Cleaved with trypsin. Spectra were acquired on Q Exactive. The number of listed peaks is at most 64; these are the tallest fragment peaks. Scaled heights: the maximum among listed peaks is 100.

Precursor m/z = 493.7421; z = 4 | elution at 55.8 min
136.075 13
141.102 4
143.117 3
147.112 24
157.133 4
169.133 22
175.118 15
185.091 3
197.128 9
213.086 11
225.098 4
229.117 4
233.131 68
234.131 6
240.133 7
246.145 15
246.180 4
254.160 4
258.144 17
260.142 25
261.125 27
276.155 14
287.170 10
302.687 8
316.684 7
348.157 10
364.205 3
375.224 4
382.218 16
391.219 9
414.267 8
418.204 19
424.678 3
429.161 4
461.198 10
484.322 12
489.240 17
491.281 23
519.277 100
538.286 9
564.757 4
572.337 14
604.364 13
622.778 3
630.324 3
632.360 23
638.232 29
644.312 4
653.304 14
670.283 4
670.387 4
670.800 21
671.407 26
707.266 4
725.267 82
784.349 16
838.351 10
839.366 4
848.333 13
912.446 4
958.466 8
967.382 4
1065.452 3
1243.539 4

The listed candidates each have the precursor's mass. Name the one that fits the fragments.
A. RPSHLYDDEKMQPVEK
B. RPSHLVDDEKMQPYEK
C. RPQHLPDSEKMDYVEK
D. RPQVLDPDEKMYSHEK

Selected: C, RPQHLPDSEKMDYVEK.

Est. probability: 0.90
What each peak is:
y1: 147.112
y2: 276.155
y3: 375.224
y4: 538.286
y6: 784.349
y7: 912.446
y10: 1243.539
y11 2+: 670.800
b2: 254.160
b3: 382.218
b4: 519.277
b4 2+: 260.142
b5: 632.360
b5 2+: 316.684
y2-H2O: 258.144
b3-H2O: 364.205
a4: 491.281
a5: 604.364
parent-H2O 4+: 489.240
internal PDSE: 429.161
immonium Y: 136.075